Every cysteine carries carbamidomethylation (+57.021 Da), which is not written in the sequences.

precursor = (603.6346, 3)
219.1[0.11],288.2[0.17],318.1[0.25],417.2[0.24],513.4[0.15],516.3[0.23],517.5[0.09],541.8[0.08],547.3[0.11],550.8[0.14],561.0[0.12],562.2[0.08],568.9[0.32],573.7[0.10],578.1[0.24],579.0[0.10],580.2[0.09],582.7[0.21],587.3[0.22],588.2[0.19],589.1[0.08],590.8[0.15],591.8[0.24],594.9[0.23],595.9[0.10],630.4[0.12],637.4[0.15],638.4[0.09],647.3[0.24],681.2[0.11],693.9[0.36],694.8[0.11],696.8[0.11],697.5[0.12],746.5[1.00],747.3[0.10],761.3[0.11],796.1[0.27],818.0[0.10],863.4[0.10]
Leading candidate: SMVPSGASTGAFEAVELR (99%)
Error: +2.5 ppm | Precursor neutral mass: 1807.882 Da | Residues whose order the peaks leave open: S1-M2, P4-A7, S8-A11, F12-E13
Fragment ions: b2 (219.1), y2 (288.2), b3 (318.1), y3 (417.2), y4 (516.3), y4 iso1 (517.5), b12^2 or y10^2 (547.3), y5 (587.3), y11^2 (590.8), b7 (630.4), b14^2 (647.3), b15^2 (696.8), y15^2 (746.5), b16^2 (761.3), y16^2 (796.1), b17^2 (818.0), y7 (863.4)

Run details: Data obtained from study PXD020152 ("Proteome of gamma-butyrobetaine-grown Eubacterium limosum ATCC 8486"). Source organism: Eubacterium limosum. Recorded for this sample: strain: ATCC 8486; genome: CP019962.1; material: cells; treatment: gamma-butyrobetaine as growth substrate; dose: 50 mM; medium: defined anaerobic low salt medium. Proteins were subjected to digestion with trypsin. The instrument in this experiment was Orbitrap Fusion. MS2 resolution: low (0.5 m/z tolerance).